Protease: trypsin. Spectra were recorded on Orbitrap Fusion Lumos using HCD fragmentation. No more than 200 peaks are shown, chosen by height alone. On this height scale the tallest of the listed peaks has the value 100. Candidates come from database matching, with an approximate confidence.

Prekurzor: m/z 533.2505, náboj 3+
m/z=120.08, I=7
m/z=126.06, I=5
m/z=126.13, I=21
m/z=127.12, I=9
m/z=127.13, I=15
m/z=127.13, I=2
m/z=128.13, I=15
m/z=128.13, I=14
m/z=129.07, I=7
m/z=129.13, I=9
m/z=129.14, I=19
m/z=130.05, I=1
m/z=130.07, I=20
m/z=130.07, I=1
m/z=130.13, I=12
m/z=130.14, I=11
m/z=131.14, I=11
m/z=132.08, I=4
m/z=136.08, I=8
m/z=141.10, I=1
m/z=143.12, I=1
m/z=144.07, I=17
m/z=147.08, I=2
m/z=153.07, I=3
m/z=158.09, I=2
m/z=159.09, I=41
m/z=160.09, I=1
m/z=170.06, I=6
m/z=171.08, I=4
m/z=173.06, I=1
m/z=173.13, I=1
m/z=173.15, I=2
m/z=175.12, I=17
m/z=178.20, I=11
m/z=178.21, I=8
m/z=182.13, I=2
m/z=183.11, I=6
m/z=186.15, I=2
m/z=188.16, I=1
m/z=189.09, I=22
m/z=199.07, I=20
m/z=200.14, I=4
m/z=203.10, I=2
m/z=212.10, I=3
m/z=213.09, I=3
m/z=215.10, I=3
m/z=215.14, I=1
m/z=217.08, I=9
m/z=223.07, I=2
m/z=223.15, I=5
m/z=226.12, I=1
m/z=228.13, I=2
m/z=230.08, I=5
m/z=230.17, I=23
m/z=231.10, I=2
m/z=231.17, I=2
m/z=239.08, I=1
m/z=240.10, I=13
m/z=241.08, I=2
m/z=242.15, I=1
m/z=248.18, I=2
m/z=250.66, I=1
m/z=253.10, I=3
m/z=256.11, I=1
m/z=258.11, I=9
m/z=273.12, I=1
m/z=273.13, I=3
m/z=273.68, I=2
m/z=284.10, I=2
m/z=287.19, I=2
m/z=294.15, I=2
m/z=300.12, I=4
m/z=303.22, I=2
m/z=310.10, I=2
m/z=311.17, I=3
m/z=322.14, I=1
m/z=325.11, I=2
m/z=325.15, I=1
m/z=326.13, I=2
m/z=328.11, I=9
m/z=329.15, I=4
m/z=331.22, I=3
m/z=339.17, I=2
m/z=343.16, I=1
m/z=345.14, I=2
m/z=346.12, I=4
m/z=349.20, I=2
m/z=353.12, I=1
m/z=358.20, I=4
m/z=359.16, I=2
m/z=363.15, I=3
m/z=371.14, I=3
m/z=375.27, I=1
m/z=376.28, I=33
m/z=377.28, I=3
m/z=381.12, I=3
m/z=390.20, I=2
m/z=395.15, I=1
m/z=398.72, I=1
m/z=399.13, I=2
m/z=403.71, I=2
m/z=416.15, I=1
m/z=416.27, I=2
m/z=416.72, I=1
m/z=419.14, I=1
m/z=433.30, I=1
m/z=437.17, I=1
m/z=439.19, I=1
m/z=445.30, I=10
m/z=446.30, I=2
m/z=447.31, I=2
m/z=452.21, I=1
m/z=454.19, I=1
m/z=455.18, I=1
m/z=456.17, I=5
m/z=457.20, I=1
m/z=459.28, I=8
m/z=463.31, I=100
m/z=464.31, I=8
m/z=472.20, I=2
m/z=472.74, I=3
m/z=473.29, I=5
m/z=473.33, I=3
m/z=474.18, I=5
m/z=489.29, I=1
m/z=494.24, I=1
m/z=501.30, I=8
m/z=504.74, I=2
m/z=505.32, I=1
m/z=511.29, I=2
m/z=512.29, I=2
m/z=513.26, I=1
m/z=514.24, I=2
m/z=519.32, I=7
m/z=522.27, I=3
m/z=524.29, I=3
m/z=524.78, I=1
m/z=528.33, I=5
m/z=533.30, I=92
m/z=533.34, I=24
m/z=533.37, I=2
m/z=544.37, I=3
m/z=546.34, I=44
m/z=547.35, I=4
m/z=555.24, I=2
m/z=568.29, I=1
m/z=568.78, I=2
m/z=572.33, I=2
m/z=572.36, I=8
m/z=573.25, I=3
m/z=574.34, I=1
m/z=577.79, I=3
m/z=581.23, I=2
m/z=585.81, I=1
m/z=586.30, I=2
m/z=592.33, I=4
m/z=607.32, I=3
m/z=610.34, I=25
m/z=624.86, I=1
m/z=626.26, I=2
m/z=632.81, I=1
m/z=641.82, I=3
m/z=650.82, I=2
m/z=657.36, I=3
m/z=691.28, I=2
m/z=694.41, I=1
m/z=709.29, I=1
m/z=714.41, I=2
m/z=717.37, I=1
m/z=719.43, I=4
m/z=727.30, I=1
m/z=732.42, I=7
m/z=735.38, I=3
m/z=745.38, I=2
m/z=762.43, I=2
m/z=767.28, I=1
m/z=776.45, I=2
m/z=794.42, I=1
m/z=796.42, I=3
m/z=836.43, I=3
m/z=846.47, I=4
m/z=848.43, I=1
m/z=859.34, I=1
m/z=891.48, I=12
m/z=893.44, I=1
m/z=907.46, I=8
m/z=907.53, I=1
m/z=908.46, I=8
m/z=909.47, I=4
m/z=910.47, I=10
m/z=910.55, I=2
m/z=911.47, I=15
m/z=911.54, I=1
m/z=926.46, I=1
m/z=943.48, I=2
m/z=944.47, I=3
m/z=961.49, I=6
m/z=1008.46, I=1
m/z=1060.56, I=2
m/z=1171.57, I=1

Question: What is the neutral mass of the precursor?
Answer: Taking the proton mass 1.00728 off the m/z and then multiplying by 3 gives 1596.730 Da.

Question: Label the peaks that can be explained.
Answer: y(1) = 376.28, y(2) = 463.31, y(3) = 610.34, y(4) = 796.42, y(4)^2 = 398.72, y(5) = 910.47, b(2) = 217.08, b(3) = 346.12, b(4) = 474.18, b(5) = 573.25, y(2)-18 = 445.30, y(2)-18^2 = 223.15, y(3)-64 = 546.34, y(3)-18 = 592.33, y(4)-64 = 732.42, y(4)-17^2 = 390.20, y(5)-64 = 846.47, y(5)-17 = 893.44, y(6)-64 = 961.49, y(6)-17 = 1008.46, y(6)-17^2 = 504.74, y(7)-64 = 1060.56, b(2)-18 = 199.07, b(3)-18 = 328.11, b(4)-18 = 456.17, b(5)-18 = 555.24, a(2) = 189.09, internal QV-28 = 200.14, internal TE-28 = 203.10, internal TE-18 = 213.09, internal VD = 215.10, internal QV = 228.13, internal DN = 230.08, internal TE = 231.10, internal EQ-18 = 240.10, internal EQ = 258.11, internal VDN = 329.15, internal QVD = 343.16, internal TEQ = 359.16, internal DNW = 416.15, internal QVDN = 457.20, internal EQVD = 472.20, imm W = 159.09, intact tag = 230.17, reporter = 126.13, reporter = 127.12, reporter = 127.13, reporter = 127.13, reporter = 128.13, reporter = 128.13, reporter = 129.13, reporter = 129.14, reporter = 130.13, reporter = 130.14, reporter = 131.14, imm W isotope = 160.09, intact tag isotope = 231.17, y(1) isotope = 377.28, y(2)-18 isotope = 446.30, y(2) isotope = 464.31, y(3)-64 isotope = 547.35

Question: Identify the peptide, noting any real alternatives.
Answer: DTEQVDNWM[Oxidation]SK[TMT6plex]
ID confidence: almost certain, 99%
Alternatives: none

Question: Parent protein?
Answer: Spectrin alpha chain, non-erythrocytic 1 (Sptan1, P16546), residues 475 to 485.

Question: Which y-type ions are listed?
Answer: y1, y2, y3, y4 and y5.

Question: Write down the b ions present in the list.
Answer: b2, b3, b4 and b5.

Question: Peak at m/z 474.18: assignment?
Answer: That's b(4) at m/z 474.18, in other words the first 4 residues (DTEQ), charge 1+.